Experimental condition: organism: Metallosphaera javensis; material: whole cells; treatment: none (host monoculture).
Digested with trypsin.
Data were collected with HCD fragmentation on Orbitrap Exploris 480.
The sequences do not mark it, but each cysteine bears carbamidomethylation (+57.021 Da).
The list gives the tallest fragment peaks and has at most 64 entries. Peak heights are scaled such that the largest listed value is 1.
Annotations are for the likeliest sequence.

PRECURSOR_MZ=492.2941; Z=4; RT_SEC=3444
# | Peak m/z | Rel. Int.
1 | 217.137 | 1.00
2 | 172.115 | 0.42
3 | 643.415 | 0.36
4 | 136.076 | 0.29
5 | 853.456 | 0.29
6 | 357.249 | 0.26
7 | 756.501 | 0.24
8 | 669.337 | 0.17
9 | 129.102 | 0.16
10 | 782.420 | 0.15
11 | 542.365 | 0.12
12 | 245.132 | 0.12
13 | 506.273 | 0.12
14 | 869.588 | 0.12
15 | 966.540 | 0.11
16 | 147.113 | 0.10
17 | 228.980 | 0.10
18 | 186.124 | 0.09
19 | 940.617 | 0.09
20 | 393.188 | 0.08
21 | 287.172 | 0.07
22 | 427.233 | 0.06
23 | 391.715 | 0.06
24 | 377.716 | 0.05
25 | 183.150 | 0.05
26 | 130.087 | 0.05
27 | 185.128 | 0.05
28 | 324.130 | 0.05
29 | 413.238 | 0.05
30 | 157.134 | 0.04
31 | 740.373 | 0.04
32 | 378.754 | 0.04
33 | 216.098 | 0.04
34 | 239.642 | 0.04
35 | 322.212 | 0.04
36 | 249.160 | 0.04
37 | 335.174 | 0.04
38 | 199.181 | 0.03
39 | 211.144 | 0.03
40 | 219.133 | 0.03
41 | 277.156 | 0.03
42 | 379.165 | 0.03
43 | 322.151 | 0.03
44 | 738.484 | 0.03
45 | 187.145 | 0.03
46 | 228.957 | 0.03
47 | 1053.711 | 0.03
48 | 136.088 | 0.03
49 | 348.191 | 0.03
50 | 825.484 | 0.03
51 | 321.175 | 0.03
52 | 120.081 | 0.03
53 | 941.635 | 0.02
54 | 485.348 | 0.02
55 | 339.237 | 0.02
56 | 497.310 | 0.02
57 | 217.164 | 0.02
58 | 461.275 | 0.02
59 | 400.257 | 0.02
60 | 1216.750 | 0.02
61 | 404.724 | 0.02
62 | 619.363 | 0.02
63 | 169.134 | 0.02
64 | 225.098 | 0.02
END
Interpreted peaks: y1-H2O (129.102) | y1-NH3 (130.087) | imm(Y) (136.076) | y1 (147.113) | internal AI-CO (157.134) | internal IP-CO (183.150) | internal AI (185.128) | internal GK (186.124) | internal IP (211.144) | a2 (217.137) | internal SH (225.098) | b2 (245.132) | internal IY-CO (249.160) | internal IY (277.156) | internal TGK (287.172) | internal PSH (322.151) | y6++ (322.212) | y3-H2O (339.237) | internal AIY (348.191) | y3 (357.249) | y7++ (378.754) | internal PSHA (393.188) | internal LTGK (400.257) | internal AIYL (461.275) | y4 (485.348) | internal PSHAI (506.273) | y5 (542.365) | y6 (643.415) | internal PSHAIY (669.337) | y7-H2O (738.484) | y7 (756.501) | y8 (869.588) | y9 (940.617) | y10 (1053.711) | y11 (1216.750)
Peptide call: MIPSHAIYLALLTGKPIK (confidence 99%)
Chemical formula: C93H156N22O22S | Theoretical neutral mass: 1965.1485 Da | Error: -0.6 ppm | Intensity explained: 68% | Bond coverage: 11 of 17 | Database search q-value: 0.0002 | Observed mass: 1965.147 Da